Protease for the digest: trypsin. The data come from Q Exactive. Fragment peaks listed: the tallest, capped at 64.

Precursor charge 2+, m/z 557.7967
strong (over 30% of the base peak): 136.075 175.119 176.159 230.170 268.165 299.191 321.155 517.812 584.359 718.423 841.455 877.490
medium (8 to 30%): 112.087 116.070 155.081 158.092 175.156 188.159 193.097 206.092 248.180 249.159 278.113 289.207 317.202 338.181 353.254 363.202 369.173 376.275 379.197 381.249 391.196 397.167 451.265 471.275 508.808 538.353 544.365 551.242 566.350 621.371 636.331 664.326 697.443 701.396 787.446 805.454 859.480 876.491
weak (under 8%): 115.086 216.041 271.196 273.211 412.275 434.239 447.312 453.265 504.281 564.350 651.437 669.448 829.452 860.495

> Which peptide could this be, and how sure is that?
- [TMT6plex]-S[Phospho]PGLIYR (99%)

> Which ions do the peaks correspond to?
112.087  imm R-NH3
136.075  imm Y
158.092  y1-NH3
175.119  y1
230.170  intact tag
268.165  int PGL
321.155  y2-NH3
338.181  y2
369.173  a1
381.249  int PGLI
397.167  b1
434.239  y3-NH3
451.265  y3
453.265  b3-H3PO4
508.808  p-H3PO4++
551.242  b3
564.350  y4
566.350  b4-H3PO4
621.371  y5
636.331  a4
664.326  b4
701.396  y6-NH3
718.423  y6

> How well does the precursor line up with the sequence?
We calculate m/z 557.7966, so the error is +0.2 ppm.